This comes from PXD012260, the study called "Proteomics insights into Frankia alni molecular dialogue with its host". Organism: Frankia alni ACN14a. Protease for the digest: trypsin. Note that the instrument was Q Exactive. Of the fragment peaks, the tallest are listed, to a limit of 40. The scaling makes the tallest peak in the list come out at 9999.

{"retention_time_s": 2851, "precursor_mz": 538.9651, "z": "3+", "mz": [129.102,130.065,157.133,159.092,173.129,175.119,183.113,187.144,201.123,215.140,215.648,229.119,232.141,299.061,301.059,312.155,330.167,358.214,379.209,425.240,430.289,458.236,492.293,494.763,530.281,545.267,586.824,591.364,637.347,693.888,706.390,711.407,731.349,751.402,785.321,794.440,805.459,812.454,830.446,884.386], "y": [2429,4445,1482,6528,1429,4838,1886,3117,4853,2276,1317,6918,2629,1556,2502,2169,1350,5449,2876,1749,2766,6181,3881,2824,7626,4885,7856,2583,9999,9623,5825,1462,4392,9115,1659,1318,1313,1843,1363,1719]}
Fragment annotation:
- y1 +R, 175.119
- y3 +RV, 430.289
- y3++, 215.648
- y6++ +VAD, 358.214
- y7 +D, 830.446
- y9++ +SA, 494.763
- y10++ +A, 530.281
- y11++ +L, 586.824
- y12++ +T, 637.347
- y13++ +L, 693.888
- y14++ +D, 751.402
- b2 +ID, 229.119
- b4-H2O, 425.240
- a2, 201.123
- int. LT-CO, 187.144
- int. LT, 215.140
- int. DLT-H2O, 312.155
- int. DLT, 330.167
Sequences that fit:
#1 IDLTLASADVADRVR (prob. 0.99)
Precursor error: -0.1 ppm
Bonds covered: 10 of 14
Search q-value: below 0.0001
Protein: Exodeoxyribonuclease III (FRAAL1883, Q0RPJ8)
Protein's organism: Frankia alni
Probable second peptide in the scan: LSAKPDVTVDVIGFR, charge 3, m/z 539.64; its peaks: y3 379.209, y4 492.293, y5 591.364, y6 706.390, b7 711.407, y7 805.459, b8 812.454